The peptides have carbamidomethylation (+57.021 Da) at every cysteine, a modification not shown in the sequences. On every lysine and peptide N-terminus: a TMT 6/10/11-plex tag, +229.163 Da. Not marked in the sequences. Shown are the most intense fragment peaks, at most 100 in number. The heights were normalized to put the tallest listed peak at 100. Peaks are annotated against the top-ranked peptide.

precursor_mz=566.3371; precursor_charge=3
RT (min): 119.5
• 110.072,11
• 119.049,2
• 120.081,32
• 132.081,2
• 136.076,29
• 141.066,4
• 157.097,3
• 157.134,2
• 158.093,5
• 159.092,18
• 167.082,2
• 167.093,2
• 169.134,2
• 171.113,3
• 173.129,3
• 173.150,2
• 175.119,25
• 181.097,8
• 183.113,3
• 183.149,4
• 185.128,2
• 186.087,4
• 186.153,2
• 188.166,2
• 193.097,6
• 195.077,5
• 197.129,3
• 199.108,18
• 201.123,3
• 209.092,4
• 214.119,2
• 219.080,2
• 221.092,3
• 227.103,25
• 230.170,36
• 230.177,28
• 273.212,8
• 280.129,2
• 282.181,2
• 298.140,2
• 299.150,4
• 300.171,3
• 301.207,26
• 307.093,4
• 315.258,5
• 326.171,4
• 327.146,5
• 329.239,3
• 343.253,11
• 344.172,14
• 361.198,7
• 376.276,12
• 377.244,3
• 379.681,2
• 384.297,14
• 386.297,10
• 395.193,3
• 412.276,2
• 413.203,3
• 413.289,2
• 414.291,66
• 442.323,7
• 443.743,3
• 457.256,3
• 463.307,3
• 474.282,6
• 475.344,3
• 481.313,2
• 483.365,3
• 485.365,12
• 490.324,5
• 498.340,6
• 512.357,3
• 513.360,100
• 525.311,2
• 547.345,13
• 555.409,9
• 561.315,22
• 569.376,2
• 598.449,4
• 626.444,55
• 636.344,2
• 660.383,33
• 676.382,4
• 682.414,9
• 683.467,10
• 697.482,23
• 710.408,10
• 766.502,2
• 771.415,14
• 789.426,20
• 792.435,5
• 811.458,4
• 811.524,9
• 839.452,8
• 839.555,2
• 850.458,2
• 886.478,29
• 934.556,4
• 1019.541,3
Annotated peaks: b3 at 513.360, b2 at 414.291, b4 at 626.444, cleaved tag at 230.170, y5 at 660.383, y7 at 886.478, b1 at 301.207, int PE at 227.103, y1 at 175.119, b5 at 697.482, y4 at 561.315, y6 at 789.426, immonium W at 159.092, int PE-CO at 199.108, y2-NH3 at 344.172, y6-H2O at 771.415, a3 at 485.365, a2 at 386.297, b6 at 811.524, a1 at 273.212, y2 at 361.198, y3 at 474.282, y1-NH3 at 158.093, int PEV at 326.171, int AN at 186.087, int PE-H2O at 209.092, a4 at 598.449, y7++ at 443.743, int SL-CO at 173.129, int SL-H2O at 183.113, int LW at 300.171, int SL at 201.123, int PEVS at 413.203, y3-NH3 at 457.256, int LA at 185.128, int LA-CO at 157.134
Leading candidate: ALVLANPEVSLWR (confidence 99%)
Share of listed intensity explained: 63% | Cleavages seen: 12 of 12 | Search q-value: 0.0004 | Organism: Homo sapiens | Order not fixed by the main ion series: none

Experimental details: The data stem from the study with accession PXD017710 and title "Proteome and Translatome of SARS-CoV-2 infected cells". This one is from Homo sapiens. Sample conditions: run type: fraction series; material: cells; fraction: 7. Digestion of the proteins employed trypsin. Instrument: Q Exactive HF, HCD.